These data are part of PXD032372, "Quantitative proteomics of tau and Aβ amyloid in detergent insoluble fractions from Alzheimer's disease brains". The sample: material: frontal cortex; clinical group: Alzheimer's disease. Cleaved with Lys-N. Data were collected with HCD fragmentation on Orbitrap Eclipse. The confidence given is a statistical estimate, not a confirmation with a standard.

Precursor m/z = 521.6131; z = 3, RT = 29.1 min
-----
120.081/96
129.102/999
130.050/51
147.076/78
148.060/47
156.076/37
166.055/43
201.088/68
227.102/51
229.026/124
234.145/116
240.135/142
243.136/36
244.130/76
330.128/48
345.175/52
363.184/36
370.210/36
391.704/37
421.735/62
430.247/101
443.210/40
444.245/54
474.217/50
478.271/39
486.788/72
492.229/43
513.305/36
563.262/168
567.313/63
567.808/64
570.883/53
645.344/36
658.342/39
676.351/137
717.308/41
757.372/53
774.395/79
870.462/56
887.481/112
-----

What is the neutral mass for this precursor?
Evaluating 3 × (m/z − 1.00728) gives 1561.817 Da.

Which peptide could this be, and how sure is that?
KTSKAEELLAEEKS (confident, 99%)

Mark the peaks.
[(234.145, "y2"), (330.128, "int(AEE)"), (345.175, "y3-H2O"), (363.184, "y3"), (443.210, "int(AEEL)"), (444.245, "b8++"), (474.217, "y4-H2O"), (492.229, "y4"), (563.262, "y5"), (645.344, "b6"), (658.342, "y6-H2O"), (676.351, "y6"), (757.372, "b7-NH3"), (774.395, "b7"), (870.462, "b8-NH3"), (887.481, "b8")]

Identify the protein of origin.
Dynamin-1-like protein (DNM1L, O00429), residues 594 to 607.

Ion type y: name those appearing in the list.
y2, y3, y4, y5 and y6.

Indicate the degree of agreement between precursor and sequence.
-1.6 ppm, based on a calculated m/z of 521.6139.